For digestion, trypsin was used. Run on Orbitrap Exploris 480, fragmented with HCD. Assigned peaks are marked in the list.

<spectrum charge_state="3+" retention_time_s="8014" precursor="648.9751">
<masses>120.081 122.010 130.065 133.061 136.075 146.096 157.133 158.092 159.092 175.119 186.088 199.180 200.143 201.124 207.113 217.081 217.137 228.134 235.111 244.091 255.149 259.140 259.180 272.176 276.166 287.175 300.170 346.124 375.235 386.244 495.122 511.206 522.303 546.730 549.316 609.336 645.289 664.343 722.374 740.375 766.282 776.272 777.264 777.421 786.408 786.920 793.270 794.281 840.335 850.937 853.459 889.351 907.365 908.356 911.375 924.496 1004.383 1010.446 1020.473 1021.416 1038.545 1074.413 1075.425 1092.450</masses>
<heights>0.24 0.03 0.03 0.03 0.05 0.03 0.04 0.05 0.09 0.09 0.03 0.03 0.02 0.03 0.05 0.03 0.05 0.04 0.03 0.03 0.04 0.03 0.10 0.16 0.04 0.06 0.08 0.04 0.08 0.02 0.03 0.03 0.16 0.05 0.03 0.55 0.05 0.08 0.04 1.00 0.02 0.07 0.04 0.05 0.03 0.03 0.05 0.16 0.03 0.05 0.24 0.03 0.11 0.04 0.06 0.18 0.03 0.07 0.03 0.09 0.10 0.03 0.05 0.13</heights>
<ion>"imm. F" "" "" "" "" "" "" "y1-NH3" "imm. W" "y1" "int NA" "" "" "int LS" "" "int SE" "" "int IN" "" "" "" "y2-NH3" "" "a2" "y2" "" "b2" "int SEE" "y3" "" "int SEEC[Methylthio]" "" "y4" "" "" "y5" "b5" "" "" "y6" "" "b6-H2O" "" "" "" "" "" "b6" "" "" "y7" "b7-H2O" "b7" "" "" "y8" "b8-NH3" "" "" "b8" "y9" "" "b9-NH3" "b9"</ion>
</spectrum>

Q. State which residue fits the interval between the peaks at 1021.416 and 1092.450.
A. The residue mass of alanine (A) is 71.037, which matches the gap of 71.034.

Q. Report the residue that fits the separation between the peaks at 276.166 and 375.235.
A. The difference is 99.069, which corresponds to valine (V), residue mass 99.068.

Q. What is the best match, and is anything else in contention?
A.
  WLSEEC[Methylthio]INAIMSFVTR: 99%

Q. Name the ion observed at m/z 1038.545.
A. Peak at m/z 1038.545, assigned y9: the last 9 residues (NAIMSFVTR), charge 1+.

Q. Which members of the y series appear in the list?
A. y1, y2, y3, y4, y5, y6, y7, y8 and y9.

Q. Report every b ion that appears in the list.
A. b2, b5, b6, b7, b8 and b9.

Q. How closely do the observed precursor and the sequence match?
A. The theoretical value, m/z 648.9721, yields a relative error of +4.7 ppm.